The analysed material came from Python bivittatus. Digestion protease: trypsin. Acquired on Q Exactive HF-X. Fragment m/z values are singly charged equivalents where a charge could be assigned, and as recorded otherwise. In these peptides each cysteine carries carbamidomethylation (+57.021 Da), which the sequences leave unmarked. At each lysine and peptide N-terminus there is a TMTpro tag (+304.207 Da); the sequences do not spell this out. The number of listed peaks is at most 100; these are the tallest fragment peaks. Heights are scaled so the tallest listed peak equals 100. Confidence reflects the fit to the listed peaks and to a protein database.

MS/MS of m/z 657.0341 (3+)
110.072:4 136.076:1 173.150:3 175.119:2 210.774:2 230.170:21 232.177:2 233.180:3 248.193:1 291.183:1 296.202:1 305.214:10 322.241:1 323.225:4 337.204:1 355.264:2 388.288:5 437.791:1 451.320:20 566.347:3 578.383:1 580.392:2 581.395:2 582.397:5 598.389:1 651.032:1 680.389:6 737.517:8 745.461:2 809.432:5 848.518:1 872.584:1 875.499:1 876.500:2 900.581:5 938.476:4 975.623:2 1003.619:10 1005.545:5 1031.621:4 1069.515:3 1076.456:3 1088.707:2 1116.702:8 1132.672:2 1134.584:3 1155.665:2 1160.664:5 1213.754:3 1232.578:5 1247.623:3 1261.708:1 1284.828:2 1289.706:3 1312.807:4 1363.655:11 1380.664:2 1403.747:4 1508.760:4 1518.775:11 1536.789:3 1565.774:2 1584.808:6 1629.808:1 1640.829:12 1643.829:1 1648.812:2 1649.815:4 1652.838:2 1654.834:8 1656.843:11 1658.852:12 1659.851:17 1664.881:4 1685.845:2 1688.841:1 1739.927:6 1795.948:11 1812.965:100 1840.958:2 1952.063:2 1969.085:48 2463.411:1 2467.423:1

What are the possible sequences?
KYMEENDK
Certainty: near certain, 99%

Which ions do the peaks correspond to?
y1 451.320
y2 566.347
y3 680.389
y4 809.432
y5 938.476
y6 1069.515
y7 1232.578
b1 737.517
b2 900.581
b3 1031.621
b4 1160.664
b5 1289.706
b6 1403.747
b7 1518.775
a2 872.584
a3 1003.619
a4 1132.672
a5 1261.708
p-H2O^3 651.032
p 1969.085
Y immonium 136.076
cleaved tag 305.214

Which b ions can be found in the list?
b1, b2, b3, b4, b5, b6 and b7.

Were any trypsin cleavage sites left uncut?
Missed cleavages: 1; C-terminal to K1.

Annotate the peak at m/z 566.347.
What appears at m/z 566.347 is y2, namely the last 2 residues (DK), charge 1+.

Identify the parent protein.
Endoplasmic reticulum transmembrane protein (BCAP31, A0A9F2Q2P5), residues 149 to 156.